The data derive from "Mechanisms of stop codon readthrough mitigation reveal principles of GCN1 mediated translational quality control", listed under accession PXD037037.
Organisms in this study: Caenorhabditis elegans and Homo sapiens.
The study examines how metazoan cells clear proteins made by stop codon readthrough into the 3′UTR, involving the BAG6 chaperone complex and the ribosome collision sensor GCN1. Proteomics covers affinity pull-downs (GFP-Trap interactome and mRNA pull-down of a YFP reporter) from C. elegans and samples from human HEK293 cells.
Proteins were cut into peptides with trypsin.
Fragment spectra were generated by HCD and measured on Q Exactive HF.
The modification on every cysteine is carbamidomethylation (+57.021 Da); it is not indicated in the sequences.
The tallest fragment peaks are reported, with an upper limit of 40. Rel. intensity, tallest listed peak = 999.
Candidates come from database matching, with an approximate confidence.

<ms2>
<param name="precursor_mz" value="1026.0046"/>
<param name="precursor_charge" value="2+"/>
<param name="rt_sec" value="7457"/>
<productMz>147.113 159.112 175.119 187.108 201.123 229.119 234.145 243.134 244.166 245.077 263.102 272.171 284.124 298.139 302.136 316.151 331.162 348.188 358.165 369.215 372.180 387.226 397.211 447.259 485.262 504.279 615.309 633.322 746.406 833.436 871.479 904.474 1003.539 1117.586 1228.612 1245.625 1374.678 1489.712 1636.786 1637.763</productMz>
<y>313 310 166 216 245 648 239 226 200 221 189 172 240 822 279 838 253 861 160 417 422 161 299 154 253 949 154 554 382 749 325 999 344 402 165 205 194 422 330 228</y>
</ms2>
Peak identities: {"147.113": "y1+ +K", "234.145": "y2+ +S", "348.188": "y3+ +N", "447.259": "y4+ +V", "504.279": "y5+ +G", "633.322": "y6+ +E", "746.406": "y7+ +L", "833.436": "y8+ +S", "904.474": "y9+ +A", "1003.539": "y10+ +V", "1117.586": "y11+ +N", "1374.678": "y13+ +EQ", "1489.712": "y14+ +D", "1636.786": "y15+ +F", "229.119": "b2+ +ID", "316.151": "b3+ +S", "331.162": "y3-NH3+", "615.309": "y6-H2O+", "1228.612": "y12-NH3+", "298.139": "b3-H2O+", "397.211": "b4-H2O+", "201.123": "a2+", "159.112": "SV-CO internal", "187.108": "SV internal", "243.134": "LE internal", "245.077": "DE internal", "263.102": "FD internal", "284.124": "DSV-H2O internal", "302.136": "DSV internal"}
Proposed peptide: IDSVFDEQNVASLEGVNSK
Confidence: almost certain, 99%
Molecular formula: C87H139N23O34; Explained intensity: 82%; Cleavages seen: 16 of 18; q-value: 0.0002; Neutral mass: 2049.995 Da